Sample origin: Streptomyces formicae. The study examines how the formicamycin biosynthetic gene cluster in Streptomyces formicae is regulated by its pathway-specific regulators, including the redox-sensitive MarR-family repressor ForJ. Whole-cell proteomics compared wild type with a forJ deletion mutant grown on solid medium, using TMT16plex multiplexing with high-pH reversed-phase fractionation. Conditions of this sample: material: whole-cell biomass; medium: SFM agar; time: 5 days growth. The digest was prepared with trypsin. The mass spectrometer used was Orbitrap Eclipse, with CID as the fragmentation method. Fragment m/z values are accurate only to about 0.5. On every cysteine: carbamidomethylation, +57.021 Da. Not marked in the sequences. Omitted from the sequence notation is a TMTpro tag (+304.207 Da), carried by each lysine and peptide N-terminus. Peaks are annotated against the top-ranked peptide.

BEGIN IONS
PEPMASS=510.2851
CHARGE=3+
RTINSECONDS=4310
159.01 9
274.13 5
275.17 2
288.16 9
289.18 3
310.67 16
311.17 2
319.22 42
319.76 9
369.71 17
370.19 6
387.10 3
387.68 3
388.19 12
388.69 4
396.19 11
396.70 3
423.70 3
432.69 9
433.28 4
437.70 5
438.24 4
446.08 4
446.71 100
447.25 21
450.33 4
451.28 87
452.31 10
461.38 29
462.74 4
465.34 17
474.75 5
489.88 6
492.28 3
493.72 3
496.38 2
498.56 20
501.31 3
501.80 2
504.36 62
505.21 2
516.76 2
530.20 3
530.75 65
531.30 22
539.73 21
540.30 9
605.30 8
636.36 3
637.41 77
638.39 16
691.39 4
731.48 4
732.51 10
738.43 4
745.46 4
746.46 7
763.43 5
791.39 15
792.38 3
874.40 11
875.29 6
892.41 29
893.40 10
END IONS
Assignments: 159.01 (immonium W), 319.22 (y2(2+)), 369.71 (y3(2+)), 396.19 (b4(2+)), 433.28 (y1-18), 446.71 (b5(2+)), 451.28 (y1), 452.31 (y1+i), 462.74 (y4(2+)), 504.36 (precursor-18(3+)), 530.75 (b6-18(2+)), 605.30 (b3), 637.41 (y2), 638.39 (y2+i), 738.43 (y3), 791.39 (b4), 792.38 (b4+i), 874.40 (b5-18), 875.29 (b5-18+i), 892.41 (b5), 893.40 (b5+i)
Peptide matches:
* EGNWTWK - 0.95
Modifications: only the fixed ones
Formula: C59[13C]14H107N13[15N]4O18
Monoisotopic mass: 1527.8331 Da
Error: +0.2 ppm
From protein: Serine protease (KY5_5120, A0A291QF06)
Position in protein: 180-186
Species: Streptomyces formicae
Measured neutral mass: 1527.833 Da